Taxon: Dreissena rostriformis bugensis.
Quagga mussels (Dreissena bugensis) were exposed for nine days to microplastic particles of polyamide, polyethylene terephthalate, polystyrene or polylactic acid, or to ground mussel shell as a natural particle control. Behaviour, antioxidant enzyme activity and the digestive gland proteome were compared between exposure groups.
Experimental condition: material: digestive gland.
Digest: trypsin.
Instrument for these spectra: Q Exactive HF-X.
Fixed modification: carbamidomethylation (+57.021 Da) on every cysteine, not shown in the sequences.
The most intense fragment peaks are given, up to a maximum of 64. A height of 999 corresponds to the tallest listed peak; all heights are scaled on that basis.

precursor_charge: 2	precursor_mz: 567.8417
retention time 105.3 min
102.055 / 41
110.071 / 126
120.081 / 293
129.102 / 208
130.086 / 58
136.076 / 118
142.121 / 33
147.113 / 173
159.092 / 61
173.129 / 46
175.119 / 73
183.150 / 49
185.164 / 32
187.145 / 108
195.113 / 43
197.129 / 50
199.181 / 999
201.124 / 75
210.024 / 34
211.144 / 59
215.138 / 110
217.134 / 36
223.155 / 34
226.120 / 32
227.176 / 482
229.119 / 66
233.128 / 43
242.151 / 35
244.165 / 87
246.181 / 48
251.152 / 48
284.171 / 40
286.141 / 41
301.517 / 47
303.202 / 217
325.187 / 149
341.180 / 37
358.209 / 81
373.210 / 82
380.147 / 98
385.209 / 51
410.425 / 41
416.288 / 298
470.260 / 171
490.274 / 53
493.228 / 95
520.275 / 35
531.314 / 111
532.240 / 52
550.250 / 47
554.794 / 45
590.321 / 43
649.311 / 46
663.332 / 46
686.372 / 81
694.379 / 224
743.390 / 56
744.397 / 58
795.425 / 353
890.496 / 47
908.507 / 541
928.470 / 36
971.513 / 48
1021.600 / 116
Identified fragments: y1-H2O = 129.102; y1-NH3 = 130.086; immonium Y = 136.076; y1 = 147.113; int(LT-CO) = 187.145; int(LT-H2O) = 197.129; a2 = 199.181; int(DL-CO) = 201.124; int(LT) = 215.138; b2 = 227.176; int(DL) = 229.119; y2 = 246.181; int(DLG) = 286.141; y3 = 303.202; int(TYD) = 380.147; int(DLGV) = 385.209; y4 = 416.288; int(LTYD) = 493.228; y5 = 531.314; y6 = 694.379; y7 = 795.425; y8-H2O = 890.496; y8 = 908.507; y9 = 1021.600
Leading candidate: ILLTYDLGVK
Confidence in the match: almost certain
Modified residues: none
Molecular formula: C54H91N11O15
Cleavages seen: 9 of 9
Measured neutral mass: 1133.669 Da